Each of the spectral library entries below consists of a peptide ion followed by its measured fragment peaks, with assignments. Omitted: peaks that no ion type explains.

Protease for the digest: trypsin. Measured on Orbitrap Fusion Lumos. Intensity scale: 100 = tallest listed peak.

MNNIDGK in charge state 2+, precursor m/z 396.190
picco 104.053: 100.00 = M immonium
picco 129.102: 28.17 = y1-H2O
picco 130.086: 8.56 = y1-NH3
picco 147.113: 13.53 = y1
picco 186.123: 10.21 = y2-H2O
picco 187.107: 3.60 = y2-NH3
picco 200.139: 12.51 = int(NI-CO)
picco 204.134: 74.46 = y2
picco 228.079: 2.73 = b2-H2O
picco 228.134: 6.72 = int(NI)
picco 229.064: 13.84 = b2-NH3
picco 229.092: 34.52 = int(NN)
picco 229.118: 2.09 = int(ID)
picco 246.090: 20.09 = b2
picco 301.150: 13.51 = y3-H2O
picco 319.160: 64.84 = y3
picco 342.176: 9.20 = int(NNI)
picco 343.107: 4.96 = b3-NH3
picco 343.162: 3.11 = int(NID)
picco 360.132: 6.42 = b3
picco 414.235: 4.35 = y4-H2O
picco 432.244: 18.29 = y4
picco 457.202: 3.49 = int(NNID)
picco 528.275: 2.18 = y5-H2O
picco 529.261: 7.19 = y5-NH3
picco 546.288: 25.61 = y5
picco 642.315: 3.05 = y6-H2O
picco 643.303: 26.49 = y6-NH3
picco 660.330: 42.16 = y6
ID confidence: 99%

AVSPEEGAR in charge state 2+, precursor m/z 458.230
picco 102.055: 6.57 = E immonium
picco 143.118: 46.44 = a2
picco 157.097: 7.51 = int(SP-CO)
picco 167.081: 2.68 = int(SP-H2O)
picco 171.113: 23.50 = b2
picco 175.119: 6.16 = y1
picco 185.092: 4.77 = int(SP)
picco 199.108: 3.78 = int(PE-CO)
picco 227.102: 4.83 = int(PE)
picco 240.134: 5.50 = b3-H2O
picco 258.145: 18.19 = b3
picco 296.125: 2.31 = int(SPE-H2O)
picco 303.177: 14.05 = y3
picco 314.133: 2.58 = int(SPE)
picco 356.145: 2.67 = int(PEE)
picco 432.219: 24.51 = y4
picco 543.249: 5.20 = y5-H2O
picco 561.262: 30.13 = y5
picco 640.304: 3.58 = y6-H2O
picco 658.315: 100.00 = y6
picco 727.337: 2.67 = y7-H2O
picco 728.324: 2.99 = y7-NH3
picco 745.346: 70.95 = y7
ID confidence: 99%

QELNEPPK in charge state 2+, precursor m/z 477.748
picco 101.071: 6.08 = a1
picco 102.055: 11.77 = E immonium
picco 129.102: 22.85 = y1-H2O
picco 130.086: 9.62 = y1-NH3
picco 147.113: 24.16 = y1
picco 226.155: 7.54 = y2-H2O
picco 230.113: 7.82 = a2
picco 240.097: 12.94 = b2-H2O
picco 241.080: 10.69 = b2-NH3
picco 244.165: 42.09 = y2
picco 258.107: 9.45 = b2
picco 323.209: 6.23 = y3-H2O
picco 341.217: 100.00 = y3
picco 353.181: 6.47 = b3-H2O
picco 354.168: 3.81 = b3-NH3
picco 452.249: 12.37 = y4-H2O
picco 467.221: 12.30 = b4-H2O
picco 567.275: 6.45 = y5-NH3
picco 584.303: 18.59 = y5
picco 596.266: 34.84 = b5-H2O
picco 597.254: 10.61 = b5-NH3
picco 697.385: 19.01 = y6
ID confidence: 99%

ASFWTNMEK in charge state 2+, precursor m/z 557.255
picco 120.081: 91.36 = F immonium
picco 129.102: 6.00 = y1-H2O
picco 130.086: 4.24 = y1-NH3
picco 131.081: 14.36 = a2
picco 147.113: 7.70 = y1
picco 159.076: 12.99 = b2
picco 159.091: 23.68 = W immonium
picco 207.112: 17.99 = int(SF-CO)
picco 216.097: 5.64 = int(TN)
picco 217.098: 1.74 = int(SF-H2O)
picco 235.107: 2.80 = int(SF)
picco 246.090: 3.28 = int(NM)
picco 258.146: 4.82 = y2-H2O
picco 276.155: 8.55 = y2
picco 288.133: 15.70 = b3-H2O
picco 306.159: 13.81 = int(FW-CO)
picco 334.154: 10.26 = int(FW)
picco 347.137: 4.00 = int(TNM)
picco 375.134: 2.18 = int(NME)
picco 402.175: 6.15 = int(WTN)
picco 407.195: 12.66 = y3
picco 464.227: 1.86 = a4
picco 476.178: 4.97 = int(TNME)
picco 492.219: 2.18 = b4
picco 504.216: 4.98 = y4-NH3
picco 521.237: 19.95 = y4
picco 533.216: 2.65 = int(WTNM)
picco 604.276: 3.44 = y5-H2O
picco 605.262: 3.50 = y5-NH3
picco 622.285: 79.64 = y5
picco 790.352: 5.33 = y6-H2O
picco 791.338: 13.94 = y6-NH3
picco 808.363: 100.00 = y6
picco 937.421: 4.40 = y7-H2O
picco 955.433: 35.77 = y7
picco 1024.448: 3.12 = y8-H2O
picco 1042.467: 9.08 = y8
ID confidence: 99%

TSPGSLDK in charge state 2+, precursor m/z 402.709
picco 129.102: 7.27 = y1-H2O
picco 130.086: 4.65 = y1-NH3
picco 147.113: 8.40 = y1
picco 161.092: 32.97 = a2
picco 189.087: 14.11 = b2
picco 224.102: 3.76 = int(SPG-H2O)
picco 242.113: 7.97 = int(SPG)
picco 262.139: 8.88 = y2
picco 462.255: 6.68 = y4
picco 470.223: 17.50 = int(PGSLD)
picco 519.276: 24.43 = y5
picco 598.316: 6.93 = y6-H2O
picco 616.328: 100.00 = y6
ID confidence: 99%